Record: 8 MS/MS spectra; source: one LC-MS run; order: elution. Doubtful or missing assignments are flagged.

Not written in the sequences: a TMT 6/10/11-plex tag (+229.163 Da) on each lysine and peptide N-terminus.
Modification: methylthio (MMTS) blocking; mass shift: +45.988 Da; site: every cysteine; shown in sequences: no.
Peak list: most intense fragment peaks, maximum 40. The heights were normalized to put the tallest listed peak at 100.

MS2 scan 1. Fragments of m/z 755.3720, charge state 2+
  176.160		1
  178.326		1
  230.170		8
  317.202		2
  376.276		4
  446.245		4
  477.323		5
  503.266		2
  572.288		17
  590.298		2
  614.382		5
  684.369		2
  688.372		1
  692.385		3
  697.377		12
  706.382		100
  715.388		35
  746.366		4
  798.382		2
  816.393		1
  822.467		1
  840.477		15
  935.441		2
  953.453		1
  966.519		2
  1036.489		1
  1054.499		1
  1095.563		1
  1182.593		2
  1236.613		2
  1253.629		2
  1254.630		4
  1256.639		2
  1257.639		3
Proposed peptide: SEGS[Phospho]PEHTK - high, 99%
Precursor error: +1.1 ppm | Bond coverage: 7 of 8 | Taxon: Mus musculus | Observed mass: 1508.729 Da | Order not fixed by the main ion series: P5-E6
Interpreted peaks: 376.276 = y1 | 477.323 = y2 | 614.382 = y3 | 840.477 = y5 | 317.202 = b1 | 446.245 = b2 | 503.266 = b3 | 822.467 = y5-H2O | 966.519 = y7-H3PO4 | 1095.563 = y8-H3PO4 | 572.288 = b4-H3PO4 | 798.382 = b6-H3PO4 | 935.441 = b7-H3PO4 | 1036.489 = b8-H3PO4 | 706.382 = parent-H3PO4^2 | 746.366 = parent-H2O^2 | 230.170 = cleaved tag

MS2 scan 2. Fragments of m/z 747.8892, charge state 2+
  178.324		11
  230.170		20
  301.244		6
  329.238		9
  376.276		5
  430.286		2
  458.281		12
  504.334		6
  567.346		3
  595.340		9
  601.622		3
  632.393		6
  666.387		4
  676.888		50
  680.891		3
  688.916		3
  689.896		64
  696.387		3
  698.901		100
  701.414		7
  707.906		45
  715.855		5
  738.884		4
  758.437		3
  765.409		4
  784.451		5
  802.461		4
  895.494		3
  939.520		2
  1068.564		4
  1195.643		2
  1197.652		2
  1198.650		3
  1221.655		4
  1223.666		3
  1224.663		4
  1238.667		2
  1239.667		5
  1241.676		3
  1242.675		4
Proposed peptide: VEHTS[Phospho]QGAK - high, 99%
Precursor error: -0.4 ppm | Bond coverage: 7 of 8 | Observed mass: 1493.764 Da | Order not fixed by the main ion series: G7-A8
Interpreted peaks: 376.276 = y1 | 504.334 = y3 | 632.393 = y4 | 329.238 = b1 | 458.281 = b2 | 595.340 = b3 | 696.387 = b4 | 701.414 = y5-H3PO4 | 802.461 = y6-H3PO4 | 939.520 = y7-H3PO4 | 1068.564 = y8-H3PO4 | 765.409 = b5-H3PO4 | 301.244 = a1 | 430.286 = a2 | 567.346 = a3 | 698.901 = parent-H3PO4^2 | 738.884 = parent-H2O^2 | 230.170 = cleaved tag

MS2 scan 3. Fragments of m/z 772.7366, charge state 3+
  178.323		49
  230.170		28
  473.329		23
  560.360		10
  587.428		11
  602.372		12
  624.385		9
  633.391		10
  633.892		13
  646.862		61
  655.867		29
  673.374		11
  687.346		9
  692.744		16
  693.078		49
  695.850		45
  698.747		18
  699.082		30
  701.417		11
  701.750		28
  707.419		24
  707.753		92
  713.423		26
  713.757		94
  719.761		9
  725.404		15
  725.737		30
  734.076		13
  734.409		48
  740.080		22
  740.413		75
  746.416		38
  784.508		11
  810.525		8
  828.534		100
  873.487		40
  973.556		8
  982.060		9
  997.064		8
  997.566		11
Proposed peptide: KGTT[Phospho]PPRS[Phospho]PESSPK - fairly high, 85%
Precursor error: -0.7 ppm | Bond coverage: 5 of 13 | Taxon: Mus musculus | Observed mass: 2315.188 Da | Order not fixed by the main ion series: G2-T4, P5-S8, P9-S11, P13-K14
Interpreted peaks: 473.329 = y2 | 560.360 = y3 | 873.487 = y6 | 695.850 = y10^2 | 587.428 = b1 | 646.862 = y10-H3PO4^2 | 828.534 = b4-H3PO4 | 673.374 = b8-H3PO4^2 | 740.080 = parent-H3PO4^3 | 230.170 = cleaved tag

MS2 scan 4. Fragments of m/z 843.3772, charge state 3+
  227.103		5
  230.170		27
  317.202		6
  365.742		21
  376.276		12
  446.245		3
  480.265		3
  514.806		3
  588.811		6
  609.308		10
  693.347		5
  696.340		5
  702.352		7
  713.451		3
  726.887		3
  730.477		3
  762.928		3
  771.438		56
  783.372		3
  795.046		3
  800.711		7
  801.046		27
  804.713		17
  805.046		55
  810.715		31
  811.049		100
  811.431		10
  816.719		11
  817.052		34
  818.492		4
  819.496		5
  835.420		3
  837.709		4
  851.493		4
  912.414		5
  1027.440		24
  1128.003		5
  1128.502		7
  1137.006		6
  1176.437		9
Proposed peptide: SYESSEDCPEAASS[Phospho]PTRK - medium, 75%; SYESSEDCPEAAS[Phospho]SPTRK - very low, 20%
Taxon: Mus musculus | Observed mass: 2527.110 Da
Interpreted peaks for the leading candidate: 376.276 = y1 | 730.477 = y4 | 365.742 = y4^2 | 317.202 = b1 | 480.265 = b2 | 609.308 = b3 | 696.340 = b4 | 783.372 = b5 | 912.414 = b6 | 1027.440 = b7 | 1176.437 = b8 | 713.451 = y4-NH3 | 514.806 = y8-H3PO4^2 | 702.352 = y11-H3PO4^2 | 810.715 = parent-H3PO4^3 | 230.170 = cleaved tag

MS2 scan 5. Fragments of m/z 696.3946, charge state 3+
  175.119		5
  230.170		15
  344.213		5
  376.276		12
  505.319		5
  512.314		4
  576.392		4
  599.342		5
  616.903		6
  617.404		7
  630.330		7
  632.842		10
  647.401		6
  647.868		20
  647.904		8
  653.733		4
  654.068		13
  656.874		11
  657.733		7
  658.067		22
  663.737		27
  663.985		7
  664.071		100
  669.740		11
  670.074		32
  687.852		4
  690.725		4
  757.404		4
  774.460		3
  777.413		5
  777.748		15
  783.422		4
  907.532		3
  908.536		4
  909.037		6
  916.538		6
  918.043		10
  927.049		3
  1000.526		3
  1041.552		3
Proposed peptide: NVS[Phospho]GSTKAEVTVK - very low, 30%; NVSGS[Phospho]TKAEVTVK - very low, 30%; NVSGST[Phospho]KAEVTVK - very low, 25%
Taxon: Mus musculus | Observed mass: 2086.162 Da
Interpreted peaks for the leading candidate: 376.276 = y1 | 576.392 = y3 | 616.903 = y7^2 | 344.213 = b1 | 757.404 = b6-H3PO4 | 663.737 = parent-H3PO4^3 | 690.725 = parent-NH3^3 | 230.170 = cleaved tag | 617.404 = y7^2 M+1

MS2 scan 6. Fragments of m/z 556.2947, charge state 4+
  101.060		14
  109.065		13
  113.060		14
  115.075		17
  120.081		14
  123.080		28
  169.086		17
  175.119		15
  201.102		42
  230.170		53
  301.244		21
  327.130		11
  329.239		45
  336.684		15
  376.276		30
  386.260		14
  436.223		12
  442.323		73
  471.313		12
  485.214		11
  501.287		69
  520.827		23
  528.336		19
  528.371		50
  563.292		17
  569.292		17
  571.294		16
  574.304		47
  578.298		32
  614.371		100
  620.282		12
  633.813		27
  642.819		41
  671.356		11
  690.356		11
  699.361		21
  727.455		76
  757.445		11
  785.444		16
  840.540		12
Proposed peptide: GVDLLLEGVQGESS[Phospho]PTRR - very low, 35%; GVDLLLEGVQGES[Phospho]SPTRR - very low, 30%; GVDLLLEGVQGESSPT[Phospho]RR - very low, 25%
Taxon: Mus musculus | Observed mass: 2221.150 Da
Interpreted peaks for the leading candidate: 175.119 = y1 | 485.214 = y8^2 | 386.260 = b2 | 501.287 = b3 | 614.371 = b4 | 727.455 = b5 | 840.540 = b6 | 436.223 = y8-H3PO4^2 | 578.298 = y11-H3PO4^2 | 642.819 = y12-H3PO4^2 | 699.361 = y13-H3PO4^2 | 230.170 = cleaved tag

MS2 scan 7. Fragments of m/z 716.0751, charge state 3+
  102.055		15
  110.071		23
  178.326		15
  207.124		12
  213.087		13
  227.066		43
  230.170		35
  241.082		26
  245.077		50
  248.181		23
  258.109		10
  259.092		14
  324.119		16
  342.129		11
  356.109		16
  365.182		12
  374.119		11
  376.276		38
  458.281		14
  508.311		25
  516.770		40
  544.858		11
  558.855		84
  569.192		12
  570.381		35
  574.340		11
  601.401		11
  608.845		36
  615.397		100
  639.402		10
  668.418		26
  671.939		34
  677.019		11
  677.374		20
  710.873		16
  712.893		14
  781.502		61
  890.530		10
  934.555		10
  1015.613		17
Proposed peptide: EVPLLPHVPPTS[Phospho]PPK - fairly high, 95%
Precursor error: +1.4 ppm | Bond coverage: 7 of 14 | Taxon: Mus musculus | Observed mass: 2145.203 Da | Order not fixed by the main ion series: E1-V2, P3-L4, P6-H7, P9-S12
Interpreted peaks: 376.276 = y1 | 570.381 = y3 | 516.770 = y7^2 | 458.281 = b2 | 668.418 = b4 | 781.502 = b5 | 1015.613 = b7 | 508.311 = b7^2 | 639.402 = y4-H3PO4 | 934.555 = y7-H3PO4 | 102.055 = Imm-E | 110.071 = Imm-H | 230.170 = cleaved tag

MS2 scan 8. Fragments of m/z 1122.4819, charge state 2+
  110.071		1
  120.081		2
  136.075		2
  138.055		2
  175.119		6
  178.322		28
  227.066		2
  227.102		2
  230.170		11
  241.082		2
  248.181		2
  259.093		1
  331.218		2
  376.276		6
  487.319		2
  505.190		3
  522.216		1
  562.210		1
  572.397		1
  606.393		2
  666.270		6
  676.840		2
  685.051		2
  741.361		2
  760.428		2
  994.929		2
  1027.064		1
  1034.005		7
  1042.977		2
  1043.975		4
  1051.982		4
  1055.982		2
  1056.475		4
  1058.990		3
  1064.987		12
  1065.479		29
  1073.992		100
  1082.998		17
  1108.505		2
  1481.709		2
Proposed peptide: TRFGS[Phospho]CESLLESGPCTR - low, 55%; TRFGSCES[Phospho]LLESGPCTR - very low, 35%
Taxon: Mus musculus | Observed mass: 2242.949 Da
Interpreted peaks for the leading candidate: 175.119 = y1 | 522.216 = y4 | 666.270 = y6 | 1108.505 = y10 | 331.218 = b1 | 487.319 = b2 | 505.190 = y4-NH3 | 562.210 = y5-NH3 | 760.428 = b5-H3PO4 | 606.393 = a3 | 120.081 = Imm-F | 230.170 = cleaved tag

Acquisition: Source organism: Mus musculus. The sample: strain: C57BL/6J; material: quadriceps muscle; extract: TiO2 phosphopeptide enrichment (acetyl-lysine flow-through); sex: male; mixed groups: young, aged, aged + Corylin, pooled reference. Proteolysis was carried out with trypsin. Tandem mass spectra were obtained on Orbitrap Fusion Lumos.